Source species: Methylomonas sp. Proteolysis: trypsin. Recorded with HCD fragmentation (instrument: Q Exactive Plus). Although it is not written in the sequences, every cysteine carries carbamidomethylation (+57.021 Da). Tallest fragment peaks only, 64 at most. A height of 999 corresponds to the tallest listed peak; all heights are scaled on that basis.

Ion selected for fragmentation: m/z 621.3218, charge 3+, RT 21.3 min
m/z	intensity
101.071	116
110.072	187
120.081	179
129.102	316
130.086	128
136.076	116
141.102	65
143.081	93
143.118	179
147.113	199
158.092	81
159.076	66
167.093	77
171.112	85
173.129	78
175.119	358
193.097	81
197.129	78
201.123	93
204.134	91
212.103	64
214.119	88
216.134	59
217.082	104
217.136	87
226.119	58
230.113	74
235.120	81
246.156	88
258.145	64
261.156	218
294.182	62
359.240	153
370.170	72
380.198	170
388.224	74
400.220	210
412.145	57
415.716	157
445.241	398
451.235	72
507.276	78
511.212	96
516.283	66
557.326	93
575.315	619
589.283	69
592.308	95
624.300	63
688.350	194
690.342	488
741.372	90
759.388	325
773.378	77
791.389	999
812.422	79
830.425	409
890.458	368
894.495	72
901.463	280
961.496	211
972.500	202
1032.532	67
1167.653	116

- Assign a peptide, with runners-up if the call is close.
  KETETVAAAAVTDSELAR
Confidence in the match: 0.99

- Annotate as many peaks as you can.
    791.389 y(7)
  575.315 y(5)
  690.342 y(6)
  830.425 b(8)
  890.458 y(8)
  175.119 y(1)
  759.388 b(7)
  901.463 b(9)
  961.496 y(9)
  972.500 b(10)
  688.350 b(6)
  143.118 int(VA-CO)
  380.198 b(7)++
  415.716 b(8)++
  359.240 y(3)
  217.082 int(TD)
  201.123 int(TV)
  143.081 int(AA)
  741.372 b(7)-H2O
  246.156 y(2)
  214.119 int(AAA)
  171.112 int(VA)
  158.092 y(1)-NH3
  812.422 b(8)-H2O
  173.129 int(TV-CO)
  773.378 y(7)-H2O
  451.235 b(9)++
  589.283 b(5)
  1032.532 y(10)
  258.145 b(2)

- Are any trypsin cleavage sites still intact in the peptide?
  Yes: after K1 (1 in all).

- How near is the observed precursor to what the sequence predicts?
  The computed m/z is 621.3216; the error is therefore +0.4 ppm.

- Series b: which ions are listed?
  b2, b5, b6, b7, b8, b9 and b10.

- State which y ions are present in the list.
  y1, y2, y3, y5, y6, y7, y8, y9 and y10.